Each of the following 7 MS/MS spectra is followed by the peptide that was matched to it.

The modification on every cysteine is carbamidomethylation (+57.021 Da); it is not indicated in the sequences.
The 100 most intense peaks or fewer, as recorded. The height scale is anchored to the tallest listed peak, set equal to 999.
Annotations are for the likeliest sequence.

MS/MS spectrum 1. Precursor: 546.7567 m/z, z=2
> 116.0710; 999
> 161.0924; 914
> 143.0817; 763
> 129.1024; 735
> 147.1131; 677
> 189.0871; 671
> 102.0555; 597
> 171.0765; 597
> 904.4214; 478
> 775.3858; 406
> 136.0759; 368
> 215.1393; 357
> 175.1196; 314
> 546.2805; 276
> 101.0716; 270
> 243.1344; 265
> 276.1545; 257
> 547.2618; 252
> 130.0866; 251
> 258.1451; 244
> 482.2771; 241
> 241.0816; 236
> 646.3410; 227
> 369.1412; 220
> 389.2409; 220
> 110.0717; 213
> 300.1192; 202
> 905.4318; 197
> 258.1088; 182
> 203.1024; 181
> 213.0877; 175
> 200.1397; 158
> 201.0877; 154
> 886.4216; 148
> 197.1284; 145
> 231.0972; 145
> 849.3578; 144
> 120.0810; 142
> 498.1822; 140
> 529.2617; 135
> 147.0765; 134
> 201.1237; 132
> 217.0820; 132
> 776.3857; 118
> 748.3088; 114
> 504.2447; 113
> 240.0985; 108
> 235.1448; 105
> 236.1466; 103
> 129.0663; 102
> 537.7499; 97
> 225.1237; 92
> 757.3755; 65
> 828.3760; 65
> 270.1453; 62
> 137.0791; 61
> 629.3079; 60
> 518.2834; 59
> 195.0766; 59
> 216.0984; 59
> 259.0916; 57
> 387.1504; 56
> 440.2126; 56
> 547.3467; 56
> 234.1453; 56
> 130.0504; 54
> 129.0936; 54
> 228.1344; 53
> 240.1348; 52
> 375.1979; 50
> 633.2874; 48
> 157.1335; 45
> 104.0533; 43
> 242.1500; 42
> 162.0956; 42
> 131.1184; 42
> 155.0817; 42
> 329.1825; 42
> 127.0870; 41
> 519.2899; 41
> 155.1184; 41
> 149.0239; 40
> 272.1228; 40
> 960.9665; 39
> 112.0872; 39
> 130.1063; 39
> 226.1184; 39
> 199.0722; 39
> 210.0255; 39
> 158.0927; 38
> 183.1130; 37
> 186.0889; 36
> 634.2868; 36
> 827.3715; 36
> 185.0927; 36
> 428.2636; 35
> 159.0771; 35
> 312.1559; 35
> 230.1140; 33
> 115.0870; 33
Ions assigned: a2 161.0924 | y1-H2O 129.1024 | y1 147.1131 | b2 189.0871 | imm(E) 102.0555 | b2-H2O 171.0765 | y7 904.4214 | y6 775.3858 | imm(Q) 101.0716 | y2 276.1545 | y1-NH3 130.0866 | y2-H2O 258.1451 | y5 646.3410 | int(EEQ-H2O) 369.1412 | y3 389.2409 | b3-H2O 300.1192 | y7 iso1 905.4318 | y7-H2O 886.4216 | y6 iso1 776.3857 | p-H2O²⁺ 537.7499 | y6-H2O 757.3755 | y4 518.2834 | int(EEQ) 387.1504 | a2 iso1 162.0956 | y4 iso1 519.2899 | y1-H2O iso1 130.1063
Top candidate: STEEQELEK
Estimated confidence: very strong, 99%
Species: Homo sapiens
Order not shown by the fragments: S1-T2

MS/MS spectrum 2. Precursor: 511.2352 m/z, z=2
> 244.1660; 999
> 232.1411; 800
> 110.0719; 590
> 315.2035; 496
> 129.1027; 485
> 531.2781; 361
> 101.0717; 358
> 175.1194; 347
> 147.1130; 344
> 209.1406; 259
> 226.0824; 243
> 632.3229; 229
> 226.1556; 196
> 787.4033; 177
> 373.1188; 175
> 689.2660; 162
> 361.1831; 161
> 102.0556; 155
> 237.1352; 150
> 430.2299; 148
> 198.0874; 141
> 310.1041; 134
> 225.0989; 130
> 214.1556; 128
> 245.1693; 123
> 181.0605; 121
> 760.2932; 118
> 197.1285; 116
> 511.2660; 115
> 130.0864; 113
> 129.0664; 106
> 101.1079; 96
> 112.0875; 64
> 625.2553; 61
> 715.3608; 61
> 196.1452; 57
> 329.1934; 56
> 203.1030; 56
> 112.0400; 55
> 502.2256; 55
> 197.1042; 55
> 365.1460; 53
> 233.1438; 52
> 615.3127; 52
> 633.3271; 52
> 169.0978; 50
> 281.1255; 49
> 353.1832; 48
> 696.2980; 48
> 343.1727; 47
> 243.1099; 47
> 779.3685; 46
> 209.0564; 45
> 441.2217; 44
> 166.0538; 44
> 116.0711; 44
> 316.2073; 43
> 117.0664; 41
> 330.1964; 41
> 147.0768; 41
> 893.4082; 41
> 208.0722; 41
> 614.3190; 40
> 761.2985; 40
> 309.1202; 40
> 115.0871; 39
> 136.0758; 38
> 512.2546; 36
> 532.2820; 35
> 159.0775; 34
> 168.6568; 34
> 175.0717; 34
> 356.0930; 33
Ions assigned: y2 244.1660 | y3 315.2035 | y1-H2O 129.1027 | y5 531.2781 | a1 101.0717 | y1 147.1130 | b2-NH3 226.0824 | y6 632.3229 | y2-H2O 226.1556 | b3-NH3 373.1188 | y4 430.2299 | b2-H2O 225.0989 | y2 iso1 245.1693 | b7-H2O 760.2932 | y1-NH3 130.0864 | imm(K) 101.1079 | y7-CH4SO 715.3608 | int(TT) 203.1030 | p-H2O²⁺ 502.2256 | y6 iso1 633.3271 | int(AP) 169.0978 | b2 243.1099 | y7 779.3685 | y3 iso1 316.2073 | y8 893.4082 | y6-H2O 614.3190 | b7-H2O iso1 761.2985 | y5 iso1 532.2820
Top candidate: QNM[Oxidation]TTDAPK
Estimated confidence: very strong, 99%
Species: Homo sapiens
Order not shown by the fragments: none

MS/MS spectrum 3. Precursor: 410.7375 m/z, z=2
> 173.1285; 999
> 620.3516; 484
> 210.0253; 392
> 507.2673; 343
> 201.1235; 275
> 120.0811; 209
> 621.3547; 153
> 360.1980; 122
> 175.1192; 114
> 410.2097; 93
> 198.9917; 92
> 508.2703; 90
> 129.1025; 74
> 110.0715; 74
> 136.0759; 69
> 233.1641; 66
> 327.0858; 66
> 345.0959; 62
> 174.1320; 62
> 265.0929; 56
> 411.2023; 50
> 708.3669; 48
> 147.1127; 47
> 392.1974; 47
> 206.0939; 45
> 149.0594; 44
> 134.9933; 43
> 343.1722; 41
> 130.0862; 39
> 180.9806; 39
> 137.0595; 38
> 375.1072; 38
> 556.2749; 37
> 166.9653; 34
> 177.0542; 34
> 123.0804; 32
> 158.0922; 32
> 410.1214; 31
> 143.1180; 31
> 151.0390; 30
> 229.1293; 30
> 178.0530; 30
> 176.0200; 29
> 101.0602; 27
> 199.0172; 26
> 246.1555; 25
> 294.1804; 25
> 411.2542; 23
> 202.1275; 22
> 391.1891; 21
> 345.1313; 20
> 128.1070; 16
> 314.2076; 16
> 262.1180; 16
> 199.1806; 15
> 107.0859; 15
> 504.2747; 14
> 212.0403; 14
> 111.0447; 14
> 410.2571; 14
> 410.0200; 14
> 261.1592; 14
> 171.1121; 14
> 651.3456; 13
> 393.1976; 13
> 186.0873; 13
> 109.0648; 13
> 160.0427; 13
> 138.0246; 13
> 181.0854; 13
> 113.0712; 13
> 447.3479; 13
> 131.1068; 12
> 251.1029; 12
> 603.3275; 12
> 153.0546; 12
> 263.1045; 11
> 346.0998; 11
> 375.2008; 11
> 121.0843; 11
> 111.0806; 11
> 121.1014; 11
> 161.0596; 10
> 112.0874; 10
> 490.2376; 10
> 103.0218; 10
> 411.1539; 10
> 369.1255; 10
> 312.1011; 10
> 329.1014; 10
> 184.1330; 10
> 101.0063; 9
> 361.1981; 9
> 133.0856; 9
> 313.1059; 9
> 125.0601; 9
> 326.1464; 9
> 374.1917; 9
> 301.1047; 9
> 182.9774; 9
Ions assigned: a2 173.1285 | y5 620.3516 | y4 507.2673 | b2 201.1235 | imm(F) 120.0811 | y5 iso1 621.3547 | y3 360.1980 | y1 175.1192 | y4 iso1 508.2703 | int(LF-CO) 233.1641 | a2 iso1 174.1320 | y3-NH3 343.1722 | y1-NH3 158.0922 | y2-NH3 229.1293 | y2 246.1555 | b2 iso1 202.1275 | b3 314.2076 | int(FN) 262.1180 | int(LF) 261.1592 | int(NA) 186.0873 | y5-NH3 603.3275 | int(LFN) 375.2008 | imm(F) iso1 121.0843 | imm(R-NH3) 112.0874 | y4-NH3 490.2376 | y3 iso1 361.1981
Top candidate: SLLFNAR
Estimated confidence: very strong, 99%
Species: Homo sapiens
Order not shown by the fragments: S1-L2

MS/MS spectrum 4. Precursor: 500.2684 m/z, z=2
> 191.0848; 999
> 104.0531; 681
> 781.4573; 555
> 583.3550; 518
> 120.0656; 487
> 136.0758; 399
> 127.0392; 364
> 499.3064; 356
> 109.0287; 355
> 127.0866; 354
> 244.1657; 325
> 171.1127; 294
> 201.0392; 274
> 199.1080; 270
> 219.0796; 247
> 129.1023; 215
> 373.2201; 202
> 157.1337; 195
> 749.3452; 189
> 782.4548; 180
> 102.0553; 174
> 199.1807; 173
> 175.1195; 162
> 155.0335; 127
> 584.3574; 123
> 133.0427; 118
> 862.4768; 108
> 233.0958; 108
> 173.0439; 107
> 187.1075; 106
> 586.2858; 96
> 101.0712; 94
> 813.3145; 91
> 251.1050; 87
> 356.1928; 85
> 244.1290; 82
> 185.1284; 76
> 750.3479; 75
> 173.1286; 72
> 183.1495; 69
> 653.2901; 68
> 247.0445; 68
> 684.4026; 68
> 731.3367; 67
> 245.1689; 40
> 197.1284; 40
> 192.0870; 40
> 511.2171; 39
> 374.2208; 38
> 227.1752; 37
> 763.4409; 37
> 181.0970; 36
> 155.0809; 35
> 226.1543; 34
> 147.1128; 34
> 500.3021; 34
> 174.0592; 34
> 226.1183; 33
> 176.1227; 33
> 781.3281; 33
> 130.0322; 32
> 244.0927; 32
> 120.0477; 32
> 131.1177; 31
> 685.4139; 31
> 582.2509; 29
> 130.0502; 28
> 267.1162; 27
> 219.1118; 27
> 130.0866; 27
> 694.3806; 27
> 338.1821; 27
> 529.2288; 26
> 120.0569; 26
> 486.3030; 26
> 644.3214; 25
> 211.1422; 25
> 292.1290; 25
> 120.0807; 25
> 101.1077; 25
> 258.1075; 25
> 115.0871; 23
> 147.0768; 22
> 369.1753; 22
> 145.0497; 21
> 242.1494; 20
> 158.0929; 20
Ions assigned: a2 191.0848 | imm(M) 104.0531 | y7 781.4573 | y5 583.3550 | b2 219.0796 | y3 373.2201 | y7 iso1 782.4548 | y1 175.1195 | y5 iso1 584.3574 | y3-NH3 356.1928 | y6 684.4026 | a2 iso1 192.0870 | y3 iso1 374.2208 | y7-H2O 763.4409 | b2-CH4SO 155.0809 | y1 iso1 176.1227 | a1 120.0477 | y4 486.3030 | y1-NH3 158.0929
Top candidate: M[Oxidation]APTPIPTR
Estimated confidence: very strong, 99%
Species: Homo sapiens
Order not shown by the fragments: M1-A2, P7-T8

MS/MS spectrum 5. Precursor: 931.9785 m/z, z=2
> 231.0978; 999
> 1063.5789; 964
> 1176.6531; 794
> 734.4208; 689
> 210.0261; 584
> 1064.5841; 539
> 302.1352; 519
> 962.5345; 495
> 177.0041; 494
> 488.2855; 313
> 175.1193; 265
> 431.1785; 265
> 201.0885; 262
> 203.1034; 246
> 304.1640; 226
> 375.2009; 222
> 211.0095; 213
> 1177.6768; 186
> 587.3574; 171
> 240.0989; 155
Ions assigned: b2 231.0978 | y9 1063.5789 | y10 1176.6531 | y6 734.4208 | y9 iso1 1064.5841 | b3 302.1352 | y8 962.5345 | y4 488.2855 | y1 175.1193 | b4 431.1785 | int(EA) 201.0885 | a2 203.1034 | y2 304.1640 | y3 375.2009 | y5 587.3574
Top candidate: TEAEQQITEVFVLAER
Estimated confidence: very strong, 99%
Species: Homo sapiens
Order not shown by the fragments: T1-E2, E9-V10

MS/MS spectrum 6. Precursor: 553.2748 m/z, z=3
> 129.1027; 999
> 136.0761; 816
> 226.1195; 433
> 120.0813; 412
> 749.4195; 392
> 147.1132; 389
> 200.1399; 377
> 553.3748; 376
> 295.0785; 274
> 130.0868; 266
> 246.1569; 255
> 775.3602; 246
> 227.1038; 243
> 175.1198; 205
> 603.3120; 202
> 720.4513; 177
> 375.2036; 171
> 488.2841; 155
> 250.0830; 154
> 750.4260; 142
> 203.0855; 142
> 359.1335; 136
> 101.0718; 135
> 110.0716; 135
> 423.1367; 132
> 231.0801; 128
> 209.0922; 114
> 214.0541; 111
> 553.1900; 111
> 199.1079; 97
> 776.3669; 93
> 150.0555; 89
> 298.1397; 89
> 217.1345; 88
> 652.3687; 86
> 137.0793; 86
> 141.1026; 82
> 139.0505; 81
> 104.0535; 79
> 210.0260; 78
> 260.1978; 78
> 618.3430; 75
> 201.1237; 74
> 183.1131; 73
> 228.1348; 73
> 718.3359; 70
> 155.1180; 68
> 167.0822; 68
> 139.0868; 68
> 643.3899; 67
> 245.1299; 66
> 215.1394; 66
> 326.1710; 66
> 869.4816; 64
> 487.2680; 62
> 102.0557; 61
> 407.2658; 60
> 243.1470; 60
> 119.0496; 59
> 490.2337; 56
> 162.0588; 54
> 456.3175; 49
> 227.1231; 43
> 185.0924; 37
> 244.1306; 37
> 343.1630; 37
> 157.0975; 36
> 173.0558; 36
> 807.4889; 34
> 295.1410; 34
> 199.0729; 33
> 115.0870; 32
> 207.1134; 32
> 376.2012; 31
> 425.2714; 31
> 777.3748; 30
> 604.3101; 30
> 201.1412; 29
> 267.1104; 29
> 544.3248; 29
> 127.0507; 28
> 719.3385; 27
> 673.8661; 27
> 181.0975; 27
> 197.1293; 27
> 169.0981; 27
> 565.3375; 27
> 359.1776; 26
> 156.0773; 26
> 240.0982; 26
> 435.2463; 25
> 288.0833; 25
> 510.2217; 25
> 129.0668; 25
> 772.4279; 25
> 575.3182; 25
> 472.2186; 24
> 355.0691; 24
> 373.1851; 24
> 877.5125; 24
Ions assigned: y1-H2O 129.1027 | imm(F) 120.0813 | y7 749.4195 | y1 147.1132 | b2 295.0785 | y1-NH3 130.0868 | int(PSGTFI) 603.3120 | y7 iso1 750.4260 | imm(Q) 101.0718 | b3 423.1367 | b2-CH4SO 231.0801 | y6 652.3687 | imm(M) 104.0535 | y2 260.1978 | y11²⁺ 618.3430 | int(PFNK) 487.2680 | y3 407.2658 | int(PSGTF) 490.2337 | int(PSGT) 343.1630 | int(PSGTFI) iso1 604.3101 | y12-NH3²⁺ 673.8661 | y5 565.3375 | int(QPF) 373.1851 | y8 877.5125
Top candidate: M[Oxidation]M[Oxidation]QPFNKPSGTFIK
Estimated confidence: very strong, 99%
Species: Homo sapiens
Order not shown by the fragments: P4-N6, G10-T11

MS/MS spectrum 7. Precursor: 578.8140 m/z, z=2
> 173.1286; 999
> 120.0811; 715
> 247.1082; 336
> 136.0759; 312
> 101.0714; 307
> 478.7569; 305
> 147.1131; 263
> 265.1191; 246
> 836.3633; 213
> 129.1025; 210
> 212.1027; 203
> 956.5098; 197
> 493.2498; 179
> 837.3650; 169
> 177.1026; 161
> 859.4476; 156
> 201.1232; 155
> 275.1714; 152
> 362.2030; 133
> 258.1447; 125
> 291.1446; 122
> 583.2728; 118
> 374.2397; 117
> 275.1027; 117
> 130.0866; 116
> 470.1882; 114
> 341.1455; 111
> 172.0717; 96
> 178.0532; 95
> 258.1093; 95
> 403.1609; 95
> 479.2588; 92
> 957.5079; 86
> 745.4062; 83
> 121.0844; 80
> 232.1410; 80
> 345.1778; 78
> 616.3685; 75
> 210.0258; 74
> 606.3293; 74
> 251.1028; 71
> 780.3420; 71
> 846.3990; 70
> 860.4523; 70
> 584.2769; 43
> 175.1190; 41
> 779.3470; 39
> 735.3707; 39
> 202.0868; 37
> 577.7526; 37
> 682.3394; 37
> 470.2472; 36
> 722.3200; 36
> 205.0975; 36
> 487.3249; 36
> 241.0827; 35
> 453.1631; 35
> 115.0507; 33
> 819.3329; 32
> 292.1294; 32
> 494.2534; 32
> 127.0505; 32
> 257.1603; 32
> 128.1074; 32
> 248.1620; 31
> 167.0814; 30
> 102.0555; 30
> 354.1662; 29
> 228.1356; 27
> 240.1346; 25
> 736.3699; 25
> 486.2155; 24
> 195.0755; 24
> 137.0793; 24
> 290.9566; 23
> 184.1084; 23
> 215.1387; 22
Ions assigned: a2 173.1286 | imm(Q) 101.0714 | y8²⁺ 478.7569 | y1 147.1131 | y1-H2O 129.1025 | y8 956.5098 | y7 859.4476 | b2 201.1232 | y2 275.1714 | y2-NH3 258.1447 | int(PNEEI) 583.2728 | y3 374.2397 | y1-NH3 130.0866 | int(PNEE) 470.1882 | int(PNE) 341.1455 | y8²⁺ iso1 479.2588 | y8 iso1 957.5079 | y6 745.4062 | y5 616.3685 | y7 iso1 860.4523 | int(PNEEI) iso1 584.2769 | int(PNEEIV) 682.3394 | y8-NH3²⁺ 470.2472 | y4 487.3249 | y2-H2O 257.1603 | imm(E) 102.0555
Top candidate: SLPNEEIVQK
Estimated confidence: very strong, 99%
Species: Homo sapiens
Order not shown by the fragments: S1-L2

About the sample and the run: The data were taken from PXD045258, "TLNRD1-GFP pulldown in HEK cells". organism=Homo sapiens. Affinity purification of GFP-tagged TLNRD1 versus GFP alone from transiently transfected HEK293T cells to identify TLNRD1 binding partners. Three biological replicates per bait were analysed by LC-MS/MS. Recorded for this sample: strain: HEK293T; material: cell lysate; genotype: transient expression of GFP; treatment: GFP bait (control); medium: DMEM with 10% fetal bovine serum; extract: GFP-Trap pulldown. Proteins were subjected to digestion with trypsin. Instrument: Orbitrap Fusion Lumos; fragmentation: HCD.